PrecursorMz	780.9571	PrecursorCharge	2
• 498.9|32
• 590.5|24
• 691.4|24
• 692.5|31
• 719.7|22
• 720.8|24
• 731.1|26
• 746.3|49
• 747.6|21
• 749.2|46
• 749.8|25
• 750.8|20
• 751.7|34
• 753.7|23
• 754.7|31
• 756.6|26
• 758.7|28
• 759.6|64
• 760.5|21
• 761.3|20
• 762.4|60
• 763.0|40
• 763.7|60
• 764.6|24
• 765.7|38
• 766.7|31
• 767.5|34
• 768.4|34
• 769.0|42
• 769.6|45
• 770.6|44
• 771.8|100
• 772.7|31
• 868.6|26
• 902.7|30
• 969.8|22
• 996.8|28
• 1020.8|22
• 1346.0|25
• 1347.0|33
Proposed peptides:
#1 KVVTLDM(+15.99)GLLVAGTK	0.60
Marked peaks: 771.8 -> prec-H2O 2+; 758.7 -> y8; 1020.8 -> y10

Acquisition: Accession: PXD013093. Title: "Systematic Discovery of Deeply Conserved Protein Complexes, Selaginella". The specimen is from Selaginella moellendorffii. Sample details: run type: fraction series; material: green tissue; extract: native protein extract, size exclusion chromatography; fraction: SEC fraction 23. Proteins were subjected to digestion with trypsin. Measured on Orbitrap Fusion Lumos. MS2 resolution: low (0.5 m/z tolerance).